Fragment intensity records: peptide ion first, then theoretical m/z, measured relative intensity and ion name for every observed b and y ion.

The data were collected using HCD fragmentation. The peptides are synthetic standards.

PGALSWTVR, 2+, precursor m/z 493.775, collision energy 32
> pk 155.081 40 (b2)
> pk 175.119 16 (y1)
> pk 226.119 62 (b3)
> pk 274.187 3 (y2)
> pk 339.203 9 (b4)
> pk 375.235 9 (y3)
> pk 426.235 4 (b5)
> pk 561.314 17 (y4)
> pk 648.346 70 (y5)
> pk 761.430 35 (y6)
> pk 812.430 1 (b8)
> pk 832.468 38 (y7)
> pk 889.489 100 (y8)

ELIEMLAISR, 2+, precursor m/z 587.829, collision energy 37
> pk 175.119 18 (y1)
> pk 243.134 71 (b2)
> pk 262.151 17 (y2)
> pk 356.218 6 (b3)
> pk 375.235 17 (y3)
> pk 446.272 49 (y4)
> pk 485.261 3 (b4)
> pk 559.356 50 (y5)
> pk 690.397 73 (y6)
> pk 819.439 100 (y7)
> pk 932.523 50 (y8)

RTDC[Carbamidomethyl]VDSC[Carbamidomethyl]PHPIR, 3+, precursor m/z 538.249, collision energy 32
> pk 175.119 23 (y1)
> pk 261.661 11 (y4^2+)
> pk 288.203 3 (y2)
> pk 310.187 28 (y5^2+)
> pk 373.183 15 (b3)
> pk 374.158 8 (b6^2+)
> pk 385.256 91 (y3)
> pk 390.203 7 (y6^2+)
> pk 417.674 9 (b7^2+)
> pk 433.719 16 (y7^2+)
> pk 522.315 21 (y4)
> pk 533.214 23 (b4)
> pk 614.745 11 (b10^2+)
> pk 619.367 100 (y5)
> pk 620.782 5 (y10^2+)
> pk 632.282 20 (b5)
> pk 728.819 3 (y12^2+)
> pk 747.309 59 (b6)
> pk 779.398 8 (y6)
> pk 834.341 24 (b7)
> pk 866.430 9 (y7)
> pk 981.457 9 (y8)
> pk 994.372 32 (b8)

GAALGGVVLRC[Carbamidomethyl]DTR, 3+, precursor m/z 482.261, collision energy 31
> pk 129.066 19 (b2)
> pk 175.119 3 (y1)
> pk 200.103 29 (b3)
> pk 276.167 71 (y2)
> pk 313.187 3 (b4)
> pk 460.243 2 (y7^2+)
> pk 509.777 1 (y8^2+)
> pk 538.287 11 (y9^2+)
> pk 566.798 100 (y10^2+)
> pk 623.340 33 (y11^2+)
> pk 658.859 25 (y12^2+)